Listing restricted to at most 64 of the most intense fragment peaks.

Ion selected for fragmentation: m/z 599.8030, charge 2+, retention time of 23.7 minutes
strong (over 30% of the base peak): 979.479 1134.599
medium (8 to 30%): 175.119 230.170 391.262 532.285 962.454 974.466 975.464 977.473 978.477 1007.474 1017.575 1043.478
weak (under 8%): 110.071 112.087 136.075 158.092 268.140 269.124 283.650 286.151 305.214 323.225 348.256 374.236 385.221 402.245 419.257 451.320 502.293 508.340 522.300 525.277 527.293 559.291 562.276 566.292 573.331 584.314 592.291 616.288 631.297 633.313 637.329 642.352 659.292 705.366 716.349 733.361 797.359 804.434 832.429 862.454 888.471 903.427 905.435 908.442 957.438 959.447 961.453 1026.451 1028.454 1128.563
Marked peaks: 175.119 [y1] | 402.245 [y3] | 562.276 [y4] | 633.313 [y5] | 419.257 [b1] | 566.292 [b2] | 637.329 [b3] | 797.359 [b4] | 158.092 [y1-NH3] | 286.151 [y2-NH3] | 385.221 [y3-NH3] | 616.288 [y5-NH3] | 716.349 [y6-CH4SO] | 502.293 [b2-CH4SO] | 573.331 [b3-CH4SO] | 733.361 [b4-CH4SO] | 832.429 [b5-CH4SO] | 391.262 [a1] | 112.087 [Imm-R-NH3] | 305.214 [whole tag]
ID: [TMTpro]-NM[Oxidation]AC[Carbamidomethyl]VQR
How sure: 0.99
Calculated mass: 1197.5919 Da
Share of listed intensity explained: 19%
Backbone bonds with an ion: 5 of 6
Protein match: Transgelin-2 (Tagln2, Q9WVA4)
Protein positions: 121-127
Organism: Mus musculus
Neutral mass: 1197.591 Da

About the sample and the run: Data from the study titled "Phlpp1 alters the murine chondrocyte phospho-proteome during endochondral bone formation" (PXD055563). In terms of species, the sample is from Mus musculus. The sample: material: chondrocytes; extract: total protein (unenriched); fraction: 06. Protease used: trypsin. Source instrument: Orbitrap Fusion Lumos.